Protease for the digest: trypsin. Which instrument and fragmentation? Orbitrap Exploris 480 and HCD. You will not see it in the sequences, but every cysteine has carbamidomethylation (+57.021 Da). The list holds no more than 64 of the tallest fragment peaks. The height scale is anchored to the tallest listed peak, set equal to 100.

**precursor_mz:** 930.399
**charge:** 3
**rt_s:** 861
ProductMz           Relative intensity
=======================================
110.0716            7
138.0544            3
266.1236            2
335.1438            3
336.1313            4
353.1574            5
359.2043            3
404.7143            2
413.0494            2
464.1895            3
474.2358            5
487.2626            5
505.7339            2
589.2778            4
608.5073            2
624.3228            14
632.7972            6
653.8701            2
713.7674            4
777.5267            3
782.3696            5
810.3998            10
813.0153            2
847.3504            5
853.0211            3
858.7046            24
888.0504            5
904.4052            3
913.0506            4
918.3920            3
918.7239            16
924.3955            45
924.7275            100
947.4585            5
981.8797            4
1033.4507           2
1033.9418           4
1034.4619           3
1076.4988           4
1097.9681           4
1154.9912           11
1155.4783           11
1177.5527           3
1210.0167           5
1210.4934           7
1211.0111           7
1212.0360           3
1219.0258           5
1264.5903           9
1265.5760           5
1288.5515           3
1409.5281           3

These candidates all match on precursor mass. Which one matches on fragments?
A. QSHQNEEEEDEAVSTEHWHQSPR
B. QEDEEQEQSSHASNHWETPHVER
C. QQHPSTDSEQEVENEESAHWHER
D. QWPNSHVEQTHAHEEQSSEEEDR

A. Tally of matched b and y ions: 19 for A, 0 for B, 0 for C and 0 for D.

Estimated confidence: secure, 99%
Peak labels:
110.0716 → immonium H
266.1236 → internal HQ
335.1438 → b3-18
336.1313 → b3-17
353.1574 → b3
359.2043 → y3
464.1895 → b4-17
474.2358 → y7^2+
487.2626 → y4
589.2778 → y9^2+
624.3228 → y5
632.7972 → y10^2+
713.7674 → b12^2+
782.3696 → y13^2+
810.3998 → y6
813.0153 → y20^3+
858.7046 → y21^3+
904.4052 → y15^2+
924.3955 → precursor-18^3+
924.7275 → precursor-17^3+
947.4585 → y7
981.8797 → b17-17^2+
1033.4507 → y17^2+
1076.4988 → y8
1097.9681 → y18^2+
1154.9912 → y19^2+
1177.5527 → y9
1210.0167 → y20-18^2+
1210.4934 → y20-17^2+
1219.0258 → y20^2+
1264.5903 → y10
1409.5281 → b12-17